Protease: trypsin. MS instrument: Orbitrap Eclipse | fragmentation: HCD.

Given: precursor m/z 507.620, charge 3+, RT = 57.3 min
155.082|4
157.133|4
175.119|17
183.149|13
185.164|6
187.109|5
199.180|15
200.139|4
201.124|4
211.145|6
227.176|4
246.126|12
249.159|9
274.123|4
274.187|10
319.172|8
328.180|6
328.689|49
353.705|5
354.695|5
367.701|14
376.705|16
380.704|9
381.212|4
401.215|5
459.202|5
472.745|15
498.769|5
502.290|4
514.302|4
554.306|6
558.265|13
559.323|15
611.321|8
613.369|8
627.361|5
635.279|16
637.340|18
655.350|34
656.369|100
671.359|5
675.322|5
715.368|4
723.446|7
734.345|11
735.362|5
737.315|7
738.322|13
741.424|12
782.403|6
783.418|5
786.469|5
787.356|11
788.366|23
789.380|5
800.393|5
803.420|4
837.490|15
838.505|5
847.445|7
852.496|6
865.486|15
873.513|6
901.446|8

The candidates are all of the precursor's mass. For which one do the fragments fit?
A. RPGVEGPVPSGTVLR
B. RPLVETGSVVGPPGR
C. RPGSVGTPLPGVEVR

Final answer: C, RPGSVGTPLPGVEVR. The matched b and y ions number 1 for A, 1 for B and 11 for C.

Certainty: high
Fragment assignments:
155.08: int PG
175.12: y1
183.15: int PL-CO
187.11: int SV
211.15: int PL
274.19: y2
319.17: b7-H2O(2+)
328.18: b7(2+)
328.69: y6(2+)
367.70: b8-H2O(2+)
376.71: b8(2+)
502.29: y4
554.31: b6
559.32: y5
637.34: b7-H2O
655.35: b7
656.37: y6
837.49: a9
865.49: b9
Likely also present: HTGYVIELQHVVK/3 at m/z 508.28, with b5 558.27, y6 723.45, b7 800.39, y7 852.50